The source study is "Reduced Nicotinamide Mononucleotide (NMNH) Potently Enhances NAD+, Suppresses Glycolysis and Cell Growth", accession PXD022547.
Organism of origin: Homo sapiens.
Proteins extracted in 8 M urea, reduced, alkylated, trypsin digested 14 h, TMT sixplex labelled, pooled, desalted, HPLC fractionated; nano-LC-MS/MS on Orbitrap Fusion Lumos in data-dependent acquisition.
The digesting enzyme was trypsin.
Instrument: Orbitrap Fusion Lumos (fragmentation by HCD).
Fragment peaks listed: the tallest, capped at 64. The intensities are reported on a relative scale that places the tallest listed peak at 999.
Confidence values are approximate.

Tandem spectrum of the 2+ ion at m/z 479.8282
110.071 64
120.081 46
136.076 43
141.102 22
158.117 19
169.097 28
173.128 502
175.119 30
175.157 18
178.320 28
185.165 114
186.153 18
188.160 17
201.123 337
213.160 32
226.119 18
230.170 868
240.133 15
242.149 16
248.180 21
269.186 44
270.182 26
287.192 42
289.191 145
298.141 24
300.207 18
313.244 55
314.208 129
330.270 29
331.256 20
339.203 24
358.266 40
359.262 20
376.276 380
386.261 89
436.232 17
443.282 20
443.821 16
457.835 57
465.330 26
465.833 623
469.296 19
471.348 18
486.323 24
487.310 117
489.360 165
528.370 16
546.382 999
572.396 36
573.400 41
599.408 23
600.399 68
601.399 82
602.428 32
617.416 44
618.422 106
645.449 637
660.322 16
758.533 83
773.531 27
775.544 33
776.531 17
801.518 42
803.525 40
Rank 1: SLIVGLK[TMT6plex] (prob. 98%)
Chemical formula: C42[13C]4H84N9[15N]O11; Theoretical neutral mass: 957.6426 Da; Error: -0.7 ppm; Intensity explained: 64%; Cleavages seen: 5 of 6; Protein: Protein-glutamine gamma-glutamyltransferase 2 (TGM2, P21980); Location: 419-425; Measured neutral mass: 957.642 Da; Order taken from the database: S1-L2
Fragment matches: [(173.128, "a2"), (185.165, "IV-CO internal"), (201.123, "b2"), (213.160, "IV internal"), (230.170, "intact tag"), (270.182, "IVG internal"), (314.208, "b3"), (358.266, "y1-H2O"), (376.276, "y1"), (471.348, "y2-H2O"), (489.360, "y2"), (528.370, "y3-H2O"), (546.382, "y3"), (645.449, "y4"), (758.533, "y5")]